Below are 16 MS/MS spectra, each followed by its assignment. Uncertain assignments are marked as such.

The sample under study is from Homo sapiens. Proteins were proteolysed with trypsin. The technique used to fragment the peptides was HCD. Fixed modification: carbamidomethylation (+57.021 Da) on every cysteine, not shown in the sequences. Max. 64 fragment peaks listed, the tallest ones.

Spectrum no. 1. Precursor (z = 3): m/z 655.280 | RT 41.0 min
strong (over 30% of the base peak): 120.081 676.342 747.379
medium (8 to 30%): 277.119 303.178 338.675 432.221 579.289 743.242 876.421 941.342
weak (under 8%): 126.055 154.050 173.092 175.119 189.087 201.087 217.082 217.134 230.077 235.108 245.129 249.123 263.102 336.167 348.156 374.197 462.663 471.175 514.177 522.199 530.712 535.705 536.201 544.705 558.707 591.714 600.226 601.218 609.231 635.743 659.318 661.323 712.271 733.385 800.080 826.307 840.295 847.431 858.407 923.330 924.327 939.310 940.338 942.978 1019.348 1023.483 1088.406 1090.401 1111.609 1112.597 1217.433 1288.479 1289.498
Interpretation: TPHCSGAN[Deamidated]DFEAPFEQR (0.99)
Chemical formula: C83H118N24O30S
Bonds covered: 10 of 16
Source protein: Homeobox protein Hox-C10 (HOXC10, Q9NYD6)
Species: Homo sapiens
Peak identities:
676.342 → y5+
747.379 → y6+
120.081 → F immonium
876.421 → y7+
338.675 → y5++
303.178 → y2+
941.342 → b9+
579.289 → y4+
277.119 → int(FE)
432.221 → y3+
471.175 → b9++
374.197 → y6++
609.231 → b11++
348.156 → int(FEA)
536.201 → b10-NH3++
217.134 → int(PF-CO)
235.108 → int(DF-CO)
201.087 → int(EA)
544.705 → b10++
175.119 → y1+
1288.479 → b12+
1088.406 → b10+
858.407 → y7-H2O+
600.226 → b11-H2O++
659.318 → y5-NH3+
826.307 → b8+
535.705 → b10-H2O++
245.129 → int(PF)
173.092 → int(EA-CO)
249.123 → int(FE-CO)
635.743 → b12-H2O++
923.330 → b9-H2O+
924.327 → b9-NH3+
263.102 → int(DF)
1023.483 → y8+
336.167 → b3+
462.663 → b9-NH3++

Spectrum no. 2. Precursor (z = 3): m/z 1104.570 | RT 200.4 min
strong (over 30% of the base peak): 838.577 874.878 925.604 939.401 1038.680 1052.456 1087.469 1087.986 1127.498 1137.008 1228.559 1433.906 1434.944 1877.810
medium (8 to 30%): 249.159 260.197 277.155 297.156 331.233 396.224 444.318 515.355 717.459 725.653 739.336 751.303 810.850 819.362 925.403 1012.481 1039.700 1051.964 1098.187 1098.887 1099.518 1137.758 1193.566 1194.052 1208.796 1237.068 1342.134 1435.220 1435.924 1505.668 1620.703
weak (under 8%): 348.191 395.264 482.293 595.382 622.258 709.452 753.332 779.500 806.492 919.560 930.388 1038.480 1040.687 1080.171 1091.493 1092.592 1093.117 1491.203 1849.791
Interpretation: LYAESYERDPSGHDQEPQAVLSPLIAIALK picked at isotope +1 (0.90)
Chemical formula: C148H232N38O48
Bonds covered: 18 of 29
Source protein: Phosphoglucomutase-like protein 5 (PGM5, Q15124)
Species: Homo sapiens
Peak identities:
939.401 → b16++
1433.906 → y14+
1127.498 → b9+
1087.469 → b19++
838.577 → y8+
1137.008 → b20++
1038.680 → y10+
1877.810 → b16+
925.604 → y9+
1228.559 → b22-NH3++
874.878 → b15++
1208.796 → y12+
810.850 → b14++
1237.068 → b22++
1137.758 → y11+
331.233 → y3+
717.459 → y14++
1342.134 → b24++
297.156 → int(PQA)
260.197 → y2+
515.355 → y5+
1051.964 → b18++
1620.703 → b14+
444.318 → y4+
249.159 → a2+
1193.566 → b21++
1505.668 → b13+
1012.481 → b8+
277.155 → b2+
396.224 → int(PQAV)
753.332 → b13++
395.264 → int(PLIA)
1849.791 → a16+
348.191 → b3+
930.388 → b16-H2O++
622.258 → int(PSGHDQ)
1092.592 → y21++

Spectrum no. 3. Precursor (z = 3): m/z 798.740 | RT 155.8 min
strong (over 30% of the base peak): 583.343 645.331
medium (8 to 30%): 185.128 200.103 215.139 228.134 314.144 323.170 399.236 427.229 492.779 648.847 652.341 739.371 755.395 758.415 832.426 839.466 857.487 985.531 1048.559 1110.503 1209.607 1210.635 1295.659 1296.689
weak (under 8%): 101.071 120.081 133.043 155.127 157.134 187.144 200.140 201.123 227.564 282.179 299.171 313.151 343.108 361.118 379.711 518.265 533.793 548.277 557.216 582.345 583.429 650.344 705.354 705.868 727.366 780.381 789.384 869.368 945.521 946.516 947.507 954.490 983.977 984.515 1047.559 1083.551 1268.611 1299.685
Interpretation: AQNLPQSPENTDLQVIPGSQTR picked at isotope +1 (0.90)
Chemical formula: C100H165N31O37
Bonds covered: 9 of 21
Source protein: Metal transporter CNNM3 (CNNM3, Q8NE01)
Species: Homo sapiens
Peak identities:
645.331 → y6+
758.415 → y7+
427.229 → b4+
839.466 → y8-H2O+
314.144 → b3+
323.170 → y6++
200.103 → b2+
857.487 → y8+
648.847 → y12-H2O++
399.236 → a4+
1296.689 → y12-H2O+
228.134 → int(NL)
739.371 → b7+
652.341 → b6+
705.868 → y13-H2O++
200.140 → int(NL-CO)
101.071 → Q immonium
313.151 → int(PQS)
548.277 → y5+
557.216 → int(PENTD)
379.711 → y7++

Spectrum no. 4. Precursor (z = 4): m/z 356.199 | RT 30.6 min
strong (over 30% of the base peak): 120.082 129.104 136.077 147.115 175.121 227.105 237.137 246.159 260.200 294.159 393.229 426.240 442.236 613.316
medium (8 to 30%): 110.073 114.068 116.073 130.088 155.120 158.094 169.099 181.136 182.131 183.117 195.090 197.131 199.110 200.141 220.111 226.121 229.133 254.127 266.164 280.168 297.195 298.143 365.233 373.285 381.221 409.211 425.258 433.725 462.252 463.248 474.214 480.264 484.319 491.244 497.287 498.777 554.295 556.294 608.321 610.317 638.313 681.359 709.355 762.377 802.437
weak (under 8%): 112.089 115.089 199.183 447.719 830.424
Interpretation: KAPEINRGYFAR (0.99)
Chemical formula: C64H100N20O17
Bonds covered: 9 of 11
Source protein: Leucine carboxyl methyltransferase 1 (LCMT1, Q9UIC8)
Species: Homo sapiens
Peak identities:
393.229 → y3+
442.236 → y7++
246.159 → y2+
120.082 → F immonium
175.121 → y1+
426.240 → b4+
227.105 → int(PE)
613.316 → y5+
136.077 → Y immonium
200.141 → b2+
498.777 → y8++
158.094 → y1-NH3+
409.211 → b4-NH3+
182.131 → b2-H2O+
199.110 → int(PE-CO)
297.195 → b3+
229.133 → y2-NH3+
491.244 → int(NRGY)
280.168 → b3-NH3+
169.099 → int(AP)
298.143 → int(APE)
433.725 → y7-NH3++
183.117 → b2-NH3+
556.294 → y4+
554.295 → y9-H2O++
112.089 → R-NH3 immonium

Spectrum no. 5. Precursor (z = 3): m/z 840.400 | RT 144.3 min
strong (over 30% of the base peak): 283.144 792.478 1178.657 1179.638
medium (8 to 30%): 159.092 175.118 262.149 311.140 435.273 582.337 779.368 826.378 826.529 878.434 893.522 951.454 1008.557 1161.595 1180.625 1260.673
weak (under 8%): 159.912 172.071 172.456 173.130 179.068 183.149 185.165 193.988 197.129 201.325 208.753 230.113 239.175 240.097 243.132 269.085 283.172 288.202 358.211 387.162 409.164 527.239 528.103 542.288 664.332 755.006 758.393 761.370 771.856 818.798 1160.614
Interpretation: FYTEDGNWDLVGNN[Deamidated]TPIFFIR (0.55); else FYTEDGN[Deamidated]WDLVGNNTPIFFIR (0.30)
Source protein: Catalase (CAT, P04040)
Species: Homo sapiens
Peak identities under the best match:
792.478 → y6+
283.144 → a2+
1179.638 → y10+
1161.595 → y10-H2O+
175.118 → y1+
582.337 → y4+
1008.557 → y8+
311.140 → b2+
435.273 → y3+
893.522 → y7+
1260.673 → y11-H2O+
159.092 → W immonium
358.211 → int(PIF)
288.202 → y2+
172.071 → int(GN)

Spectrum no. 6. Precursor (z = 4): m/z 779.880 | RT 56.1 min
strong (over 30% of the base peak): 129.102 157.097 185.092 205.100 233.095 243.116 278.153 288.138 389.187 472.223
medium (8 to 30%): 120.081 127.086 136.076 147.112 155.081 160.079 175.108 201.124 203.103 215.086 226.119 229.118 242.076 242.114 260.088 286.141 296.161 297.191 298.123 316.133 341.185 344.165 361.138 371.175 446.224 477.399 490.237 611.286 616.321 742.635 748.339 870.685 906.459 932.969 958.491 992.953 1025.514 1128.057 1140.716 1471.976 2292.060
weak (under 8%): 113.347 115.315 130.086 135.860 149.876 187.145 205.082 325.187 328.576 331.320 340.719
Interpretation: GVMTTGSDIGFSVIQAHDVQNPLHFGEMK picked at isotope +1 (0.80)
Peak identities:
129.102 → a2+
233.095 → int(MT)
472.223 → y12+++
278.153 → y2+
157.097 → b2+
389.187 → b4+
288.138 → b3+
185.092 → int(TT-H2O)
205.100 → int(MT-CO)
120.081 → F immonium
958.491 → y8+
611.286 → y5+
748.339 → y6+
260.088 → int(GSD)
1128.057 → b22++
361.138 → int(TGSD)
203.103 → int(TT)
147.112 → y1+
1025.514 → y18++
371.175 → b4-H2O+
201.124 → int(DI-CO)
215.086 → int(MT-H2O)
490.237 → b5+
175.108 → int(TT-CO)
286.141 → int(DIG)
242.076 → int(GSD-H2O)
229.118 → int(DI)
130.086 → y1-NH3+
325.187 → int(NPL)

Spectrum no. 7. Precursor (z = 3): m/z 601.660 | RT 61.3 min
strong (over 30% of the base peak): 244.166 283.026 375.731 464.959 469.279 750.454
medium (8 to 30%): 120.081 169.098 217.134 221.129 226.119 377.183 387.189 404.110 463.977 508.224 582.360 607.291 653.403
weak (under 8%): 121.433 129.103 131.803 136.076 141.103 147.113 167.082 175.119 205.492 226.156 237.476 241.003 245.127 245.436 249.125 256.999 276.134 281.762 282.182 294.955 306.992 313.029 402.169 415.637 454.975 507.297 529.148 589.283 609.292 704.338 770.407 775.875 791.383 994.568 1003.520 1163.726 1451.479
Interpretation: TFQMVTTPFPALPQPK (0.90)
Chemical formula: C85H131N19O22S
Bonds covered: 11 of 15
Source protein: BRD4-interacting chromatin-remodeling complex-associated protein (BICRA, Q9NZM4)
Species: Homo sapiens
Peak identities:
750.454 → y7+
375.731 → y7++
469.279 → y4+
244.166 → y2+
221.129 → a2+
120.081 → F immonium
226.119 → int(PQ)
217.134 → int(PF-CO)
377.183 → b3+
582.360 → y5+
653.403 → y6+
169.098 → int(PA)
508.224 → b4+
607.291 → b5+
282.182 → int(PAL)
791.383 → b7-H2O+
147.113 → y1+
276.134 → int(FQ)
507.297 → int(PALPQ)
994.568 → y9+
589.283 → b5-H2O+
245.127 → int(PF)
249.125 → b2+
226.156 → y2-H2O+
129.103 → y1-H2O+
141.103 → int(PA-CO)

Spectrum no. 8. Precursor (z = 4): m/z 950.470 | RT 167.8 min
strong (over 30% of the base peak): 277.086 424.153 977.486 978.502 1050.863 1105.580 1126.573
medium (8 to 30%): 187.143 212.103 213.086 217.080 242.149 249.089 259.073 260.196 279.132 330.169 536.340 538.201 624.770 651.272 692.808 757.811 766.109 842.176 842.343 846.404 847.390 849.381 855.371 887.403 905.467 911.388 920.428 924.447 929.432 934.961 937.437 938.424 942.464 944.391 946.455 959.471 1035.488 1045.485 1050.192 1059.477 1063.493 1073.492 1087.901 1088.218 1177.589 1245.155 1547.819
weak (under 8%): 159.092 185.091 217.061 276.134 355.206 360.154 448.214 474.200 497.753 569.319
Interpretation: M[Oxidation]EFNLSNSEEIHSDFQTLISEILKPNDDYLLK (0.90)
Chemical formula: C168H260N40O58S
Bonds covered: 11 of 31
Source protein: Serpin B10 (SERPINB10, P48595)
Species: Homo sapiens
Peak identities:
977.486 → y8+
277.086 → b2+
424.153 → b3+
1105.580 → y9+
1245.155 → y21++
260.196 → y2+
249.089 → a2+
538.201 → b4+
1087.901 → y28+++
536.340 → y4+
1547.819 → y13+
1050.192 → y27+++
187.143 → y3++
959.471 → y8-H2O+
651.272 → b5+
213.086 → b2-CH4SO+
259.073 → b2-H2O+
360.154 → b3-CH4SO+
474.200 → b4-CH4SO+

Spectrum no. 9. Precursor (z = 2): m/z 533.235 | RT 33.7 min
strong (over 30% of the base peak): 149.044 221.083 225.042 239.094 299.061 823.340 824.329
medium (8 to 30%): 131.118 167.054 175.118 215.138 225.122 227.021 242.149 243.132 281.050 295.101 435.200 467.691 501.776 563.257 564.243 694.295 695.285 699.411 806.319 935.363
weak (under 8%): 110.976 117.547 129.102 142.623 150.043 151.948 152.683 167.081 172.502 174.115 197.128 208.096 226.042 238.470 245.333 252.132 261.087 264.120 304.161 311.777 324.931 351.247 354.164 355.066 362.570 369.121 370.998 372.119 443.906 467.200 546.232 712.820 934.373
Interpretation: LQEMQ[Deamidated]MER (0.90); else LQ[Deamidated]EMQMER (0.05)
Chemical formula: C42H72N12O16S2
Bonds covered: 6 of 7
Source protein: Coiled-coil domain-containing protein 158 (CCDC158, Q5M9N0)
Species: Homo sapiens
Peak identities under the best match:
824.329 → y6+
695.285 → y5+
242.149 → b2+
175.118 → y1+
435.200 → y3+
225.122 → b2-NH3+
467.691 → y7-H2O++
564.243 → y4+
806.319 → y6-H2O+
935.363 → y7-NH3+
546.232 → y4-H2O+
934.373 → y7-H2O+
304.161 → y2+
354.164 → b3-NH3+

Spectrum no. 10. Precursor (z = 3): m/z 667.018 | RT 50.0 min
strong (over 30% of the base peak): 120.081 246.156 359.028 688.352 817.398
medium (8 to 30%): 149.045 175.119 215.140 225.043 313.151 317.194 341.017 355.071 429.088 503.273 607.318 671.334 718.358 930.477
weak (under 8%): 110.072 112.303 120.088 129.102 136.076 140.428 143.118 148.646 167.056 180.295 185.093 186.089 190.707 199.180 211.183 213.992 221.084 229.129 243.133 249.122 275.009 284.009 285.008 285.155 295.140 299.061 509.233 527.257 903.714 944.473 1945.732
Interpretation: STGLNAVPSQILEGQWAAR picked at isotope +1 (0.90)
Chemical formula: C87H140N26O28
Bonds covered: 7 of 18
Source protein: Integrin alpha-V (ITGAV, P06756)
Species: Homo sapiens
Peak identities:
688.352 → y6+
246.156 → y2+
817.398 → y7+
930.477 → y8+
313.151 → int(PSQ)
503.273 → y4+
175.119 → y1+
317.194 → y3+
671.334 → y6-NH3+
295.140 → int(PSQ-H2O)
285.155 → int(GLN)
229.129 → y2-NH3+

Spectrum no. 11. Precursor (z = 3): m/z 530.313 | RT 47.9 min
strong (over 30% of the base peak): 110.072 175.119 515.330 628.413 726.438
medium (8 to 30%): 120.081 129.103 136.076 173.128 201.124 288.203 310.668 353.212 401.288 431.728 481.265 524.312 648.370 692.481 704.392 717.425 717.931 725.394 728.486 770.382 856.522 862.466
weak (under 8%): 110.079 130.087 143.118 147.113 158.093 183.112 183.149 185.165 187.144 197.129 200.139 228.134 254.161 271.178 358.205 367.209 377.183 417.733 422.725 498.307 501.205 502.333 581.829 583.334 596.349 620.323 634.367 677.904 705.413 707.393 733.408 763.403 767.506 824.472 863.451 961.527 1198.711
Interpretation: HPRQTLEVINLLR (0.99)
Chemical formula: C70H121N23O19
Bonds covered: 11 of 12
Source protein: Kelch-like protein 20 (KLHL20, Q9Y2M5)
Species: Homo sapiens
Peak identities:
726.438 → y12++
110.072 → H immonium
628.413 → y5+
515.330 → y4+
175.119 → y1+
856.522 → y7+
862.466 → b7+
431.728 → b7++
481.265 → b8++
524.312 → prec-H2O+++
401.288 → y3+
725.394 → int(PRQTLE)
717.931 → y12-NH3++
310.668 → b5++
717.425 → y12-H2O++
288.203 → y2+
228.134 → int(IN)
422.725 → b7-H2O++
677.904 → y11++
596.349 → int(PRQTL)
367.209 → b6++
705.413 → a6+
961.527 → b8+
271.178 → y2-NH3+
358.205 → b6-H2O++
733.408 → b6+
200.139 → int(IN-CO)
1198.711 → y10+
254.161 → int(PR)
498.307 → y4-NH3+
620.323 → b5+
158.093 → y1-NH3+

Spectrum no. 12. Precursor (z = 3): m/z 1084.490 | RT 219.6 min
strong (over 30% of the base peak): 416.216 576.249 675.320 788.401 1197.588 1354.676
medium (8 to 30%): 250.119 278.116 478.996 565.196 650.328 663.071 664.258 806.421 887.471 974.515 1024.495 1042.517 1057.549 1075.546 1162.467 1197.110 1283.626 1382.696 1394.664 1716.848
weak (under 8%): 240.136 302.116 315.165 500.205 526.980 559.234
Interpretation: NYDGDVQSDSVAQGYGSLGMMTSVLVCPDGK picked at isotope +1 (0.90)
Chemical formula: C135H212N36O51S3
Bonds covered: 11 of 30
Source protein: Isocitrate dehydrogenase [NADP] cytoplasmic (IDH1, O75874)
Species: Homo sapiens
Peak identities:
576.249 → y5+
416.216 → y4+
788.401 → y7+
675.320 → y6+
887.471 → y8+
1394.664 → y13+
1075.546 → y10+
250.119 → a2+
1162.467 → b11-H2O+
974.515 → y9+
278.116 → b2+
565.196 → b5+
664.258 → b6+
1057.549 → y10-H2O+

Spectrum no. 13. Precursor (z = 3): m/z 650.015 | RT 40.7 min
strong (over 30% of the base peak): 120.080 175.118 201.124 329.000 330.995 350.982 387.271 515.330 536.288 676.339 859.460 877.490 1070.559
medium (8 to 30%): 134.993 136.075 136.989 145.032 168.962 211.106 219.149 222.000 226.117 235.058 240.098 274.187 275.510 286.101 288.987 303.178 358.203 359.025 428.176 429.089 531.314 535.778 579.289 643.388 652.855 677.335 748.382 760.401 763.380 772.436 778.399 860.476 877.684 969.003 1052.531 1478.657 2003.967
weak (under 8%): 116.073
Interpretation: EVLGEHIVPSDQQQIVR picked at isotope +1 (0.90)
Chemical formula: C84H139N25O28
Bonds covered: 6 of 16
Source protein: Probable RNA-binding protein EIF1AD (EIF1AD, Q8N9N8)
Species: Homo sapiens
Peak identities:
859.460 → b8-H2O+
1070.559 → y9+
515.330 → y4+
175.118 → y1+
201.124 → a2+
387.271 → y3+
535.778 → y9++
274.187 → y2+
760.401 → b7-H2O+
643.388 → y5+
428.176 → int(PSDQ)
211.106 → b2-H2O+

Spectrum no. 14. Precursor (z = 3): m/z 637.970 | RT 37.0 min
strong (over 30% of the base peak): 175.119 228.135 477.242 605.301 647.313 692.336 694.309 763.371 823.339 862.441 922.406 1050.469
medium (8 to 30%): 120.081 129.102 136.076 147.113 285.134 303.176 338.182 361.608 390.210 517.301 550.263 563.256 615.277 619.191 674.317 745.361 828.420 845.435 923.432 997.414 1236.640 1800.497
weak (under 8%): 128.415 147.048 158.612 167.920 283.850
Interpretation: [Gln->pyro-Glu]-QHLSNMEVQVASQSSQR (0.99)
Chemical formula: C77H126N26O29S
Bonds covered: 12 of 16
Source protein: Nucleoprotein TPR (TPR, P12270)
Species: Homo sapiens
Peak identities:
763.371 → y7+
692.336 → y6+
823.339 → b7+
477.242 → y4+
1050.469 → b9+
862.441 → y8+
228.135 → int(VQ)
694.309 → b6+
605.301 → y5+
922.406 → b8+
175.119 → y1+
390.210 → y3+
745.361 → y7-H2O+
563.256 → b5+
338.182 → int(HLS)
303.176 → y2+
674.317 → y6-H2O+

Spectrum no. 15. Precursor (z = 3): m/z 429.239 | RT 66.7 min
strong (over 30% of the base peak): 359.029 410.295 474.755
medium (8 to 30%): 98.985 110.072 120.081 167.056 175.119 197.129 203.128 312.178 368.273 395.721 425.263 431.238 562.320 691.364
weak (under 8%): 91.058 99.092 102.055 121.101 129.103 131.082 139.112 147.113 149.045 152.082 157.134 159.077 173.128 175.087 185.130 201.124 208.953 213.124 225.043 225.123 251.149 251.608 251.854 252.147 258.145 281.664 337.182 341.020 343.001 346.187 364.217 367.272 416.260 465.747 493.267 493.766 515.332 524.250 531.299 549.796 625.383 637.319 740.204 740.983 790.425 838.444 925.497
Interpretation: [Gln->pyro-Glu]-QLISAVEHLHR (0.99)
Chemical formula: C57H92N18O16
Bonds covered: 9 of 10
Source protein: Hormonally up-regulated neu tumor-associated kinase (HUNK, P57058)
Species: Homo sapiens
Peak identities:
474.755 → y8++
691.364 → y5+
425.263 → y3+
175.119 → y1+
562.320 → y4+
312.178 → y2+
110.072 → H immonium
431.238 → y7++
197.129 → a2+
395.721 → y6++
346.187 → y5++
790.425 → y6+
531.299 → y9++
281.664 → y4++
337.182 → y5-H2O++
258.145 → int(SAV)
102.055 → E immonium
465.747 → y8-H2O++
225.123 → b2+

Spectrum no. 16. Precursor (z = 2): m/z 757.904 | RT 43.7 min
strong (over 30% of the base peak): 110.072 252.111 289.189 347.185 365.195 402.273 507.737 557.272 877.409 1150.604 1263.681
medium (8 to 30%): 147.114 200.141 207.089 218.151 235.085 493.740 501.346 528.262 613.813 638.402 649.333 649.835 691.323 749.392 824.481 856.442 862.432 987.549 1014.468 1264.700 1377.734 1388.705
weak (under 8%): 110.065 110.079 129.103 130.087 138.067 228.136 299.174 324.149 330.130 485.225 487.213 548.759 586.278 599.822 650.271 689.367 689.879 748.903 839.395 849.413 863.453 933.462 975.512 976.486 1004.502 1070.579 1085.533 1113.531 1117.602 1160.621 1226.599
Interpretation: HNIYYWHVIAAK (0.99)
Chemical formula: C74H103N19O16
Bonds covered: 11 of 11
Source protein: Anoctamin-6 (ANO6, Q4KMQ2)
Species: Homo sapiens
Peak identities:
110.072 → H immonium
252.111 → b2+
507.737 → b7++
557.272 → b8++
1150.604 → y9+
365.195 → b3+
347.185 → b3-H2O+
1263.681 → y10+
289.189 → y3+
877.409 → b6+
402.273 → y4+
1377.734 → y11+
824.481 → y7+
749.392 → prec-NH3++
613.813 → b9++
218.151 → y2+
1014.468 → b7+
235.085 → b2-NH3+
987.549 → y8+
200.141 → y2-H2O+
638.402 → y6+
147.114 → y1+
649.835 → b10++ isotope
501.346 → y5+
649.333 → b10++
691.323 → b5+
528.262 → b4+
129.103 → y1-H2O+
849.413 → a6+
130.087 → y1-NH3+
487.213 → int(YWH)
1113.531 → b8+
748.903 → prec-H2O++
228.136 → int(NI)
548.759 → b8-NH3++
1085.533 → a8+
586.278 → int(YWHV)
324.149 → int(WH)
689.367 → y11++